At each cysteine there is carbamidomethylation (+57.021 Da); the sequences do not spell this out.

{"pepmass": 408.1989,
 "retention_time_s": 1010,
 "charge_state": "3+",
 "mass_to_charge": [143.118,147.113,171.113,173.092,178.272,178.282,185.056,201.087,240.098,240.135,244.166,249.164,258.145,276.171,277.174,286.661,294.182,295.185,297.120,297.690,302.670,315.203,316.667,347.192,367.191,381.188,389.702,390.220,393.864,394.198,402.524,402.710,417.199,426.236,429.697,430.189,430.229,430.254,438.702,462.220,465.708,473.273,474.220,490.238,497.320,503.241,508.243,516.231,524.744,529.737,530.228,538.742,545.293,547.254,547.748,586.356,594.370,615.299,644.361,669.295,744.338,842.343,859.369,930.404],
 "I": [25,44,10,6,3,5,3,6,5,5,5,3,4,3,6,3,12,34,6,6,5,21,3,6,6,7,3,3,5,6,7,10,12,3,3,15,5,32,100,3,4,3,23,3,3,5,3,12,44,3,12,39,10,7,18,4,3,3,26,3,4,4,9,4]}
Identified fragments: no assignments
Ranked matches: no reliable match

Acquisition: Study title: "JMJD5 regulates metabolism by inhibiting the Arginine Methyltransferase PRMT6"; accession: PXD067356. The study covers Homo sapiens and Mus musculus. The study asks how the dioxygenase JMJD5 acts on its targets and identifies arginine hydroxylation of ISY1, which then inhibits PRMT6. These runs analyse ISY1 in the presence of wild-type or catalytically dead JMJD5, in triplicate, presumably to detect the JMJD5-dependent hydroxylation. Sample conditions: genotype: JMJD5 catalytically dead mutant. Digestion: trypsin. The instrument in this experiment was Orbitrap Fusion Lumos; ions were fragmented by HCD.